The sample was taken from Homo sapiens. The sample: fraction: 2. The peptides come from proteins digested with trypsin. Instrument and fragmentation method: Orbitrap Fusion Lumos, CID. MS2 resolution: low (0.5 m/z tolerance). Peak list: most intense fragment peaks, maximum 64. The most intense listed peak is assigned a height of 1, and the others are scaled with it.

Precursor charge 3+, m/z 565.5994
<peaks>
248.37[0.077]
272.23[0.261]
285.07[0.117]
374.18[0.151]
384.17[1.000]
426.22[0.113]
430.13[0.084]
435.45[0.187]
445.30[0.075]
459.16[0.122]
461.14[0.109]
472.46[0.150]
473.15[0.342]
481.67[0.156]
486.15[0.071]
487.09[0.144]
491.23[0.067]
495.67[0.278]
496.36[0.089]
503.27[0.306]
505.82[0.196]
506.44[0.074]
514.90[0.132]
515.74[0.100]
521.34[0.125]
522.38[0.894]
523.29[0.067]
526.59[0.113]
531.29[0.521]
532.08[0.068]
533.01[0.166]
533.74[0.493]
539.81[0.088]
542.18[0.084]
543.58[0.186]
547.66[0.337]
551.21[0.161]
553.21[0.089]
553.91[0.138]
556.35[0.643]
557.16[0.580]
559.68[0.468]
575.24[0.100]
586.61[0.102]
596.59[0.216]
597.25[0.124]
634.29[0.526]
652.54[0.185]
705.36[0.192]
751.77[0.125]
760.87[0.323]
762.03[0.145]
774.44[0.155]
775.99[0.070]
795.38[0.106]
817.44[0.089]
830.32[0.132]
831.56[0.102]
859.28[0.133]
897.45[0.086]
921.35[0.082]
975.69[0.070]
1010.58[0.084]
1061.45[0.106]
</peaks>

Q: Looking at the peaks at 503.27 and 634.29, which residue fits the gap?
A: Gap: 131.02 | Match: methionine (M) | Residue mass: 131.04

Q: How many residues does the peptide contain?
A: 13 residues long.

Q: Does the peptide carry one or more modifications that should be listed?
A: Yes, specifically a TMT 6/10/11-plex tag on the N-terminus.

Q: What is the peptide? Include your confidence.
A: (tmt)-DTEAQDTAMEQAR
Confidence: high
Could also be: none in contention

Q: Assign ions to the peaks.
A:
* 374.18 = y3
* 503.27 = y4
* 634.29 = y5
* 705.36 = y6
* 921.35 = y8
* 461.14 = y8 2+
* 575.24 = b3
* 774.44 = b5
* 445.30 = b6 2+
* 495.67 = b7 2+
* 1061.45 = b8
* 531.29 = b8 2+
* 597.25 = b9 2+
* 760.87 = b12 2+
* 486.15 = y4-NH3
* 522.38 = b8-H2O 2+
* 652.54 = b10-H2O 2+
* 559.68 = parent-H2O 3+

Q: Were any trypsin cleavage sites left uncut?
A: No missed cleavages.

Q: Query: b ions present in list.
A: b3, b5, b6, b7, b8, b9 and b12.